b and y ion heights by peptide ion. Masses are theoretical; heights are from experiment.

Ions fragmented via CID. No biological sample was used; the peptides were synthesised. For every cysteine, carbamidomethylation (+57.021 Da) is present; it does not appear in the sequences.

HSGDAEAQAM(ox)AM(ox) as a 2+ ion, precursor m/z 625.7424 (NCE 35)
225.098	2	b2
237.090	36	y2
384.126	39	y3
397.147	5	b4
434.183	3	b9²⁺
455.163	72	y4
468.184	13	b5
507.701	15	b10²⁺
543.219	24	b11²⁺
583.221	39	y5
597.226	65	b6
654.259	56	y6
668.263	51	b7
783.301	12	y7
796.322	91	b8
854.338	4	y8
867.359	65	b9
969.365	1	y9
1014.395	100	b10
1026.387	2	y10
1085.432	64	b11

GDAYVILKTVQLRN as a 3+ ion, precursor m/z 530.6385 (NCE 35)
173.056	2	b2
244.093	7	b3
265.656	2	y4²⁺
289.162	3	y2
315.190	3	y5²⁺
365.714	2	y6²⁺
402.246	8	y3
407.156	14	b4
429.761	24	y7²⁺
430.747	15	b8²⁺
481.271	4	b9²⁺
486.303	34	y8²⁺
506.225	30	b5
542.846	78	y9²⁺
592.380	100	y10²⁺
594.835	7	b11²⁺
619.309	10	b6
629.373	4	y5
651.377	2	b12²⁺
673.911	30	y11²⁺
709.430	45	y12²⁺
729.427	15	b13²⁺
730.421	26	y6
732.393	12	b7
860.488	2	b8
961.535	3	b9
1060.604	1	b10

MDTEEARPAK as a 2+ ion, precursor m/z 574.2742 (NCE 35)
218.150	1	y2
247.075	8	b2
315.203	14	y3
336.195	2	y6²⁺
348.122	5	b3
400.717	2	y7²⁺
451.241	100	y8²⁺
471.304	11	y4
477.165	3	b4
501.221	2	b9²⁺
508.754	17	y9²⁺
542.341	27	y5
606.208	3	b5
671.383	26	y6
677.245	1	b6
800.426	13	y7
833.346	23	b7
901.474	16	y8
1001.436	10	b9
1016.501	9	y9